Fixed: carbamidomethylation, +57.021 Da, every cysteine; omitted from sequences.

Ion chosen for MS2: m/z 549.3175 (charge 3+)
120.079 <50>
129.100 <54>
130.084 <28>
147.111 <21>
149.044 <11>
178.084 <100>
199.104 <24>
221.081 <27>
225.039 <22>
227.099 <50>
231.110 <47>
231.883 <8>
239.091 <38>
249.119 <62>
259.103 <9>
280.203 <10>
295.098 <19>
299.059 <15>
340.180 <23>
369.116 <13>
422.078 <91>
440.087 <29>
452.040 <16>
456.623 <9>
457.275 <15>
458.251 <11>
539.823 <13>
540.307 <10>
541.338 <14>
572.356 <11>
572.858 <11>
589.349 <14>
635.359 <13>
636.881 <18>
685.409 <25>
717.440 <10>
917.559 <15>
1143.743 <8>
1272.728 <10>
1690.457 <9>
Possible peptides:
* EFPELLSIKESLIK, 0.99
Chemical formula: C77H128N16O23; Calculated mass: 1644.9338 Da; Explained intensity: 38%; Backbone bonds with an ion: 7 of 13; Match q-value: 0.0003
Assigned peaks:
* 120.079 = imm. F
* 129.100 = y1-H2O
* 130.084 = y1-NH3
* 147.111 = y1
* 249.119 = a2
* 259.103 = b2-H2O
* 340.180 = int. PEL
* 457.275 = y12+++
* 458.251 = int. SIKE
* 572.356 = y10++
* 572.858 = y10++ M+1
* 589.349 = y5
* 636.881 = y11++
* 685.409 = y12++
* 717.440 = y6
* 917.559 = y8

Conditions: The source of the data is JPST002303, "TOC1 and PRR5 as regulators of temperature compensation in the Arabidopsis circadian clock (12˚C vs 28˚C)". Origin (species): Arabidopsis thaliana. The digestion used trypsin. Data were collected with HCD fragmentation on Orbitrap Exploris 480.